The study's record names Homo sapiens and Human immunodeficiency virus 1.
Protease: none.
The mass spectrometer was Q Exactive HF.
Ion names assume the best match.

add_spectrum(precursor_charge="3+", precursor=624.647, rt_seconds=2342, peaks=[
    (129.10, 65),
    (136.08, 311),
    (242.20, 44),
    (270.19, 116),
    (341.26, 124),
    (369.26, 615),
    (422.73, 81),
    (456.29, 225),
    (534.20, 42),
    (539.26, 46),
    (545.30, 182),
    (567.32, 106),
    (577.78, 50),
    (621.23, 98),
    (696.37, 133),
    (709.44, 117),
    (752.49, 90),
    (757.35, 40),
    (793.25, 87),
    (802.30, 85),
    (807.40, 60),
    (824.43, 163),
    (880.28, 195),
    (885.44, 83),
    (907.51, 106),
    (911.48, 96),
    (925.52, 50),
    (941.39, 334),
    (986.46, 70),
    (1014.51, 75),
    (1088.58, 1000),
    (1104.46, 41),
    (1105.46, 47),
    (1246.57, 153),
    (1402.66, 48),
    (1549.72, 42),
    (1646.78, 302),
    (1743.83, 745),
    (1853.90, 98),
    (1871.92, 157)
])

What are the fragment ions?
1743.83 y14; 136.08 Imm-Y; 1646.78 y13; 824.43 y6; 1871.92 parent; 696.37 y5; 567.32 y4; 885.44 b8; 807.40 y6-NH3; 1402.66 y11; 1549.72 y12

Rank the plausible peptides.
- KPPFEANTYQETYKR | confident, 99%

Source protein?
Aurora kinase A (AURKA, O14965, Homo sapiens), residues 326 to 340.